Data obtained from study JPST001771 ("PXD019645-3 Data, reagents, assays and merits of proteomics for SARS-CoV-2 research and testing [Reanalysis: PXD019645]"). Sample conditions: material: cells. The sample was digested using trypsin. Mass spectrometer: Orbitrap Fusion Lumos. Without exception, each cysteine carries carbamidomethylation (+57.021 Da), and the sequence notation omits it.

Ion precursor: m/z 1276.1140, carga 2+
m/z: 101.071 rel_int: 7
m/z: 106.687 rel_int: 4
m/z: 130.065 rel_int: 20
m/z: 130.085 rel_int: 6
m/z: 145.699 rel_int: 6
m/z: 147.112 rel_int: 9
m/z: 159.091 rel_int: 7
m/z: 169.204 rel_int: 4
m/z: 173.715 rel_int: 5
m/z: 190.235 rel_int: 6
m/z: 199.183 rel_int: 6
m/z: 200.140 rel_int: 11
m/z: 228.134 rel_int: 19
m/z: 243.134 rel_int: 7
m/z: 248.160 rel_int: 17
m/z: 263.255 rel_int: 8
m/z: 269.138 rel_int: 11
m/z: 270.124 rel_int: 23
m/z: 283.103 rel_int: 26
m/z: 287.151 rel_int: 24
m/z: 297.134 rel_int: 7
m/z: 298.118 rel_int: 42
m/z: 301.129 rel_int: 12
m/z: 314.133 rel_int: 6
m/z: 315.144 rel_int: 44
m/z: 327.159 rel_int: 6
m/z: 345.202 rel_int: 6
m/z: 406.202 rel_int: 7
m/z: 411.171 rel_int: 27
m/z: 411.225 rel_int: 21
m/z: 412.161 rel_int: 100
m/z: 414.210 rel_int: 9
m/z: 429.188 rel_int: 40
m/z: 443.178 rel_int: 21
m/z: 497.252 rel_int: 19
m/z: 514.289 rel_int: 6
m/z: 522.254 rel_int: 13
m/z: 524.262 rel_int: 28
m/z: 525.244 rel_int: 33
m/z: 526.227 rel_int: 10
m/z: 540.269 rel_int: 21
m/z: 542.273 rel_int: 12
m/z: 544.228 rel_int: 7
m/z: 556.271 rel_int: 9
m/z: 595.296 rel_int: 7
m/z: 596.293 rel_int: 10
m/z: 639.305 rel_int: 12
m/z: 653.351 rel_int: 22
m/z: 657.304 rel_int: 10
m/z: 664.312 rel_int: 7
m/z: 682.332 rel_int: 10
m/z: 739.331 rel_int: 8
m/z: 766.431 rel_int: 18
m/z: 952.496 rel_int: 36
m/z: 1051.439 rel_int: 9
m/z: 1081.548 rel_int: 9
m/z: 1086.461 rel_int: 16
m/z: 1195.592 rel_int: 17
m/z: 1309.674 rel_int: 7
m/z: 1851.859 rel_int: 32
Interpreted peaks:
m/z 147.112: y1 +K
m/z 248.160: y2 +T
m/z 411.225: y3 +Y
m/z 540.269: y4 +E
m/z 653.351: y5 +L
m/z 766.431: y6 +I
m/z 952.496: y8 +GE
m/z 1081.548: y9 +E
m/z 1195.592: y10 +N
m/z 1851.859: y16
m/z 315.144: b2 +QW
m/z 429.188: b3 +N
m/z 542.273: b4 +L
m/z 130.085: y1-NH3
m/z 522.254: y4-H2O
m/z 297.134: b2-H2O
m/z 298.118: b2-NH3
m/z 411.171: b3-H2O
m/z 412.161: b3-NH3
m/z 524.262: b4-H2O
m/z 525.244: b4-NH3
m/z 595.296: b5-H2O
m/z 596.293: b5-NH3
m/z 682.332: b6-H2O
m/z 101.071: a1
m/z 287.151: a2
m/z 200.140: internal NL-CO
m/z 228.134: internal NL
m/z 243.134: internal EI
m/z 301.129: internal WN
m/z 314.133: internal PSE
m/z 443.178: internal PSEE
m/z 544.228: internal PSEET
m/z 159.091: Imm-W
Sequences that fit: {"QWNLASPSEETLNEGEILEYTK": "confident"}
PTMs: none; Monoisotopic mass: 2550.2126 Da; Mass error: +0.3 ppm; Share of listed intensity explained: 73%; Bond coverage: 13 of 21